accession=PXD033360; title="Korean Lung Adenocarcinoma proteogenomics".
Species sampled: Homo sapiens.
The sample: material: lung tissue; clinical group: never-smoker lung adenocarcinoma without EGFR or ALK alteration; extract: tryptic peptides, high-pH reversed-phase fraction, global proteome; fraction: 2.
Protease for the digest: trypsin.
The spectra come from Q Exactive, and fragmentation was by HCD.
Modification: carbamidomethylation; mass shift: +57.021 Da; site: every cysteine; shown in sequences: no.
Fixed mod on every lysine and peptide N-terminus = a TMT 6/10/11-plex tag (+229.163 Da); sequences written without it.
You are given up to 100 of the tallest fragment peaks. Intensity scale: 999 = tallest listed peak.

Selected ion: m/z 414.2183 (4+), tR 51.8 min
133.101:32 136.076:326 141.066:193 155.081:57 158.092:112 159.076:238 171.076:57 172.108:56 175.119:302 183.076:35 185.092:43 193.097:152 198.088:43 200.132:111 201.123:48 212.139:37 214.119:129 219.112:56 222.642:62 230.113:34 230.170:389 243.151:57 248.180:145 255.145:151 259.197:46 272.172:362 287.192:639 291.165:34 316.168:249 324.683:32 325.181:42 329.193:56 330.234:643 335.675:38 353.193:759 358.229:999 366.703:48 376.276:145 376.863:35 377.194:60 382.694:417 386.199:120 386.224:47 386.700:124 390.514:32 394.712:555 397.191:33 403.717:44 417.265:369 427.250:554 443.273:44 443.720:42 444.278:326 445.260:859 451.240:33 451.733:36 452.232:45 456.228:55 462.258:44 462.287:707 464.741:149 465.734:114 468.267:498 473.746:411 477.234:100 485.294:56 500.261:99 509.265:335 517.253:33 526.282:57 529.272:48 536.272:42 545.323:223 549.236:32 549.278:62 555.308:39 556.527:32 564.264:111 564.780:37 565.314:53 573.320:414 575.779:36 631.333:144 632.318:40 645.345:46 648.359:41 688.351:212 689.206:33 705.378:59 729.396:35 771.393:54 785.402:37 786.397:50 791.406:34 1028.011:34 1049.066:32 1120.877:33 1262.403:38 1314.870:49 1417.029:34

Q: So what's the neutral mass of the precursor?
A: 1652.844 Da = 4 × (m/z − 1.00728).

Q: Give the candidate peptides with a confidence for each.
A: GASQAGM[Oxidation]TGYGRPR
Est. probability: 0.90

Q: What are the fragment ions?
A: 358.229 -> b2, 445.260 -> b3, 353.193 -> y6^2, 330.234 -> a2, 287.192 -> b1, 394.712 -> y7-18^2, 427.250 -> b3-18, 468.267 -> y4-17, 573.320 -> b4, 230.170 -> whole tag, 417.265 -> a3, 272.172 -> y2, 136.076 -> immonium Y, 175.119 -> y1, 316.168 -> y5-17^2, 159.076 -> internal AS, 545.323 -> a4, 688.351 -> y6-17, 141.066 -> internal AS-18, 255.145 -> y2-17, 631.333 -> y5-17, 158.092 -> y1-17, 477.234 -> y8^2, 377.194 -> internal YGR, 705.378 -> y6, 243.151 -> y4^2, 485.294 -> y4, 259.197 -> a1, 403.717 -> y7^2, 648.359 -> y5, 555.308 -> b4-18, 324.683 -> y5^2

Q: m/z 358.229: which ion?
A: Peak at m/z 358.229, assigned b2: the first 2 residues (GA), charge 1+.

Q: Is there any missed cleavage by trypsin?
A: The peptide contains none.

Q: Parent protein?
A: Transgelin (TAGLN, Q01995), residues 184 to 197.

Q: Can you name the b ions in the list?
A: b1, b2, b3 and b4.